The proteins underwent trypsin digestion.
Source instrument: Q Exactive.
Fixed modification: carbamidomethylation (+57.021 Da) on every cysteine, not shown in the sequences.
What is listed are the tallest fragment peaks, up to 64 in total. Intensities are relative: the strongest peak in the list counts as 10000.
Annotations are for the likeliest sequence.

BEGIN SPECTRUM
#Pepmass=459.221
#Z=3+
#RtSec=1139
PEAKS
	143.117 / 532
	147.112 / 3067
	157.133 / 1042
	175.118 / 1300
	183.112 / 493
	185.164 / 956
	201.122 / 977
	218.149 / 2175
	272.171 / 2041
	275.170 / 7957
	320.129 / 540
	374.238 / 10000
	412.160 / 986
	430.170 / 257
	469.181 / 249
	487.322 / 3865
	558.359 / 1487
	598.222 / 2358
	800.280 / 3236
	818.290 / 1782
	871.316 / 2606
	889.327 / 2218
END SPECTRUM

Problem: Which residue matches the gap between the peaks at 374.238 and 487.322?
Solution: Here the gap is 113.084, a match for leucine or isoleucine (L/I) with its residue mass of 113.084.

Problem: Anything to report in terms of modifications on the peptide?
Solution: No modifications to list.

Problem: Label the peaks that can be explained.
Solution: 147.112 y1 +K | 218.149 y2 +A | 275.170 y3 +G | 374.238 y4 +V | 487.322 y5 +L | 558.359 y6 +A | 430.170 b3 +EYH | 818.290 b7 | 889.327 b8 +A | 201.122 y2-NH3 | 412.160 b3-H2O | 469.181 b4-H2O | 598.222 b5-H2O | 800.280 b7-H2O | 871.316 b8-H2O

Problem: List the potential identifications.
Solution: EYHGESDALVGAK
Certainty: 99%
Not ruled out: n/a

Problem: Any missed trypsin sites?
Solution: None present.